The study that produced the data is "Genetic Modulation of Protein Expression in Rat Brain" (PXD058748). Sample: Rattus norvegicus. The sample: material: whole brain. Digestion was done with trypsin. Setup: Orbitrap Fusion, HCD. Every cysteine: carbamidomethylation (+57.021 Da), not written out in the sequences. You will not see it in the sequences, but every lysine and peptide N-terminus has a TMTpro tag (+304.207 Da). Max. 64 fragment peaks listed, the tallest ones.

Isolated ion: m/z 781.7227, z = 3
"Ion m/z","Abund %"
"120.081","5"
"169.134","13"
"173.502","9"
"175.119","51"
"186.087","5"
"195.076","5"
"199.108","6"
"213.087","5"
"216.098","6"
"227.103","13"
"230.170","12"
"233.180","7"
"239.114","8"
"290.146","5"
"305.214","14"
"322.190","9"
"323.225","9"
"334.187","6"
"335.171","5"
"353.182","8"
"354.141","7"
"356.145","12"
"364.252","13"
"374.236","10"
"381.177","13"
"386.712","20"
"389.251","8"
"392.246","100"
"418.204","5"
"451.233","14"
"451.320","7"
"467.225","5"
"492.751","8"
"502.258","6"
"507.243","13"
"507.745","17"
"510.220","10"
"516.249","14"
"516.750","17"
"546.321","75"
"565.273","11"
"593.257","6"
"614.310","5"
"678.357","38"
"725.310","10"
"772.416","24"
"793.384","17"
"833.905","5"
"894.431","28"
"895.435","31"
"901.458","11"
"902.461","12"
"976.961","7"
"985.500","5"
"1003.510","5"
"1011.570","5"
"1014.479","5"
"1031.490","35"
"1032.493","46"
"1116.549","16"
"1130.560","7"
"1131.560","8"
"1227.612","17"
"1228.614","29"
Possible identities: {"SPGPEETNPVHTDIFQDR": "99%"}
Mods: only the fixed ones
Chemical formula: C95[13C]7H156N26[15N]2O35
Bond coverage: 14 of 17
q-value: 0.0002
Taxon: Rattus norvegicus
Order taken from the database: P2-G3, P4-E5, T7-N8
Peaks accounted for: 175.119: y(1), 290.146: y(2), 418.204: y(3), 565.273: y(4), 678.357: y(5), 793.384: y(6), 894.431: y(7), 1031.490: y(8), 516.249: y(8)²⁺, 1130.560: y(9), 1227.612: y(10), 614.310: y(10)²⁺, 392.246: b(1), 546.321: b(3), 772.416: b(5), 901.458: b(6), 1116.549: b(8), 507.243: y(8)-H2O²⁺, 364.252: a(1), 199.108: PE-CO internal, 216.098: TN internal, 227.103: PE internal, 239.114: HT internal, 334.187: PVH internal, 354.141: HTD internal, 356.145: PEE internal, 381.177: PGPE internal, 467.225: HTDI internal, 510.220: PGPEE internal, 120.081: imm(F), 305.214: intact tag, 516.750: y(8)²⁺ 13C, 895.435: y(7) 13C, 902.461: b(6) 13C, 1131.560: y(9) 13C